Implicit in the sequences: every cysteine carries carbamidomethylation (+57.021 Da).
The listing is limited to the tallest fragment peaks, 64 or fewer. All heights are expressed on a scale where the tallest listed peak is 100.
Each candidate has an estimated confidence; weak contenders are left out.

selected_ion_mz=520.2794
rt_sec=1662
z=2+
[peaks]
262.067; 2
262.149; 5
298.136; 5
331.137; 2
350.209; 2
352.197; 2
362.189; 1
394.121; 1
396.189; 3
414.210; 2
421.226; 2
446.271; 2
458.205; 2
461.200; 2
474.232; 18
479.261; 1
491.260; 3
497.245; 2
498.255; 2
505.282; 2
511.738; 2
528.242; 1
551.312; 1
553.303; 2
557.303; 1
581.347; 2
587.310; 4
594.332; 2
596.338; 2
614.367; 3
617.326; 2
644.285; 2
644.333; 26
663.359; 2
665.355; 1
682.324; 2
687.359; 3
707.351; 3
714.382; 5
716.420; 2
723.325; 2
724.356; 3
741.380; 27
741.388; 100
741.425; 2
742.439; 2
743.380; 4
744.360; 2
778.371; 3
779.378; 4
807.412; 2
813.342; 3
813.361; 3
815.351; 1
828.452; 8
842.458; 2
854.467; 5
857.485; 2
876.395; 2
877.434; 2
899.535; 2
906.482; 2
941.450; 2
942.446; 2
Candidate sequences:
1. ANLPGLPDSR (0.99)
Mods: none; Calculated mass: 1038.5458 Da; Precursor mass error: -1.5 ppm; Matched intensity: 52%; Bonds covered: 6 of 9; Taxon: Caulobacter vibrioides; Precursor neutral mass: 1038.544 Da; Cleavage: one end was not made by the enzyme
Interpreted peaks:
| m/z | ion |
|---|---|
| 262.15 | y2 |
| 362.19 | y7-H2O²⁺ |
| 474.23 | y4 |
| 587.31 | y5 |
| 644.33 | y6 |
| 724.36 | y7-NH3 |
| 741.39 | y7 |
| 854.47 | y8 |

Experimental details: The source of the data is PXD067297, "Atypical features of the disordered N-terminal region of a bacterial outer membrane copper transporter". The sample under study is from Caulobacter vibrioides NA1000. Sample details: strain: NA1000; medium: PYE. Enzyme used for proteolysis: trypsin. For these measurements the instrument was timsTOF Pro.